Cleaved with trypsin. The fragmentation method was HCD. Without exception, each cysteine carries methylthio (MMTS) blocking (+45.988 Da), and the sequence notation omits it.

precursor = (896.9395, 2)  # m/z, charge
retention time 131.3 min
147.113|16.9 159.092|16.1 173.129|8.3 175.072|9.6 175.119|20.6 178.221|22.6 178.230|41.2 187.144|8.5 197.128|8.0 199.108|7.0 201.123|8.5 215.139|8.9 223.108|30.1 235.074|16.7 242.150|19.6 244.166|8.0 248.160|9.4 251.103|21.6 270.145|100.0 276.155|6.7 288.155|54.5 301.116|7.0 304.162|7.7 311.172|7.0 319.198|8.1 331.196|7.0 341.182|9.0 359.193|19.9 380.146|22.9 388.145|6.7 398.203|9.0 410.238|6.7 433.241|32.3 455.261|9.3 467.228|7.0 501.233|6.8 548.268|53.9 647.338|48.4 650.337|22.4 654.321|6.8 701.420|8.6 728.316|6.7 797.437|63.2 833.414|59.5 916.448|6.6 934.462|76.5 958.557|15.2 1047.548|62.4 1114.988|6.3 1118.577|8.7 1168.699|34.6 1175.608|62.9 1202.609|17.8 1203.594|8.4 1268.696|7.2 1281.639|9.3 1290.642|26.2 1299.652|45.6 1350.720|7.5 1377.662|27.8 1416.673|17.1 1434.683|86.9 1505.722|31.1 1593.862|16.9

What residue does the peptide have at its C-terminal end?
K = lysine.

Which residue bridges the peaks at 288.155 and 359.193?
It works out to 71.038, which fits alanine (A) (residue mass 71.037).

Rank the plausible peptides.
SSLAGSDGALTWVN(deam)NATK
Confidence: 95%

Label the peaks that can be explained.
270.145 b3-H2O | 1434.683 y14 | 934.462 y8 | 1175.608 y11 | 1047.548 y9 | 833.414 y7 | 288.155 b3 | 548.268 y5 | 647.338 y6 | 433.241 y4 | 1505.722 y15 | 1377.662 y13 | 1290.642 y12 | 359.193 b4 | 242.150 int(LAG) | 1416.673 y14-H2O | 147.113 y1 | 159.092 immonium W | 175.072 b2 | 248.160 y2 | 398.203 b5-H2O | 341.182 b4-H2O | 215.139 int(LT) | 1118.577 y10 | 201.123 int(SL) | 187.144 int(LT-CO) | 173.129 int(SL-CO) | 319.198 y3 | 197.128 int(LT-H2O) | 301.116 int(N(deam)NA) | 331.196 a4 | 728.316 b9-H2O | 916.448 y8-H2O

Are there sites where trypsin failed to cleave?
Zero.

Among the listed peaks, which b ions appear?
b2, b3 and b4.

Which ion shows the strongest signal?
That peak, m/z 270.145, is b3-H2O: the first 3 residues (SSL), charge 1+ after loss of water.

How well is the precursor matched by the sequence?
theoretical_mz=896.9392; error=+0.3 ppm.